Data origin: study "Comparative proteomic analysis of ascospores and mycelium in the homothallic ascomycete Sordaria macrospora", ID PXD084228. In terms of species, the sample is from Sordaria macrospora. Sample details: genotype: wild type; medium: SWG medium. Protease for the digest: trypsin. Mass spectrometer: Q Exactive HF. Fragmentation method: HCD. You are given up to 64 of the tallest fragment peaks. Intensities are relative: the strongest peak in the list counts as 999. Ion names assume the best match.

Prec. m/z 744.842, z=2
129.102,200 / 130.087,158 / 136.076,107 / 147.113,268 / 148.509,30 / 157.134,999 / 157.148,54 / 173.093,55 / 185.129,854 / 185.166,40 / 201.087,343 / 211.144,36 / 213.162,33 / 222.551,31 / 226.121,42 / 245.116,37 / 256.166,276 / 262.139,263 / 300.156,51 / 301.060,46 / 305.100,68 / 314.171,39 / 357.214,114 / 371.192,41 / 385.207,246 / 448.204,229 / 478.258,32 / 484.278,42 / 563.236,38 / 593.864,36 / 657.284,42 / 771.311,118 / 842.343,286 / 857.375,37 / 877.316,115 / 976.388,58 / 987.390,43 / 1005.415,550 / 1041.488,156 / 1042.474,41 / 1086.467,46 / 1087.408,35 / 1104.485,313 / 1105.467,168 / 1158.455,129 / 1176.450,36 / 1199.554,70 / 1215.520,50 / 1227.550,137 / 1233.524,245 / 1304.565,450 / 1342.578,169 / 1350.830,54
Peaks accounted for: [(129.102, "y1-H2O"), (130.087, "y1-NH3"), (136.076, "immonium Y"), (147.113, "y1"), (157.134, "a2"), (173.093, "int AE-CO"), (185.129, "b2"), (201.087, "int AE"), (245.116, "y2-NH3"), (256.166, "b3"), (262.139, "y2"), (300.156, "int AEV"), (314.171, "int LAE"), (357.214, "a4"), (385.207, "b4"), (448.204, "y4"), (484.278, "b5"), (771.311, "y7"), (842.343, "y8"), (1005.415, "y9"), (1041.488, "b10"), (1086.467, "y10-H2O"), (1104.485, "y10"), (1199.554, "a12"), (1215.520, "y11-H2O"), (1227.550, "b12"), (1233.524, "y11"), (1304.565, "y12"), (1342.578, "b13")]
Interpretation: ALAEVYASVDGEDK with a sodium ion in place of a proton (+21.982 Da) (unlocalised), probability 90%
Source protein: Catalase-peroxidase (katG, A0A8S8ZXI8)
Organism: Sordaria macrospora
Observed mass: 1487.669 Da